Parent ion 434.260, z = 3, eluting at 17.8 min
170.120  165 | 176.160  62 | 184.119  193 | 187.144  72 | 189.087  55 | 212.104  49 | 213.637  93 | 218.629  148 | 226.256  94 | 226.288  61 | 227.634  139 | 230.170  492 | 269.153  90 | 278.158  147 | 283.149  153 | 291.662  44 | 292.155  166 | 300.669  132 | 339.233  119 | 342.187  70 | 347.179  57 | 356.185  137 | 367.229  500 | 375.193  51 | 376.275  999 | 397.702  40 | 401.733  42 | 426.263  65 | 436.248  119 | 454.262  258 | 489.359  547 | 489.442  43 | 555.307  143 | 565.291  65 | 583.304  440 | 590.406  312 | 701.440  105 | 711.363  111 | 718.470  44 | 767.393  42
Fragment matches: 376.275 (y1); 489.359 (y2); 590.406 (y3); 718.470 (y4); 367.229 (b1); 184.119 (b1²⁺); 454.262 (b2); 227.634 (b2²⁺); 583.304 (b3); 292.155 (b3²⁺); 711.363 (b4); 356.185 (b4²⁺); 701.440 (y4-NH3); 436.248 (b2-H2O); 218.629 (b2-H2O²⁺); 565.291 (b3-H2O); 283.149 (b3-H2O²⁺); 347.179 (b4-H2O²⁺); 397.702 (b5-H2O²⁺); 339.233 (a1); 426.263 (a2); 555.307 (a3); 230.170 (whole tag)
Match: (tmt)-HSEQTLK(tmt) (99%)
PTMs: a TMT 6/10/11-plex tag on the N-terminus and a TMT 6/10/11-plex tag on K7 | Calculated monoisotopic mass: 1299.7552 Da | Share of listed intensity explained: 80% | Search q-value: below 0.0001 | Protein match: Archaemetzincin-2 (AMZ2, Q86W34) | Position in protein: 6-12 | Taxon: Homo sapiens | Observed mass: 1299.758 Da | Order not shown by the fragments: none

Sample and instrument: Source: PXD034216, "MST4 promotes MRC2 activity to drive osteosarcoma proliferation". Sample: Homo sapiens. Proteolytic enzyme: trypsin. MS instrument: Orbitrap Fusion | fragmentation: HCD.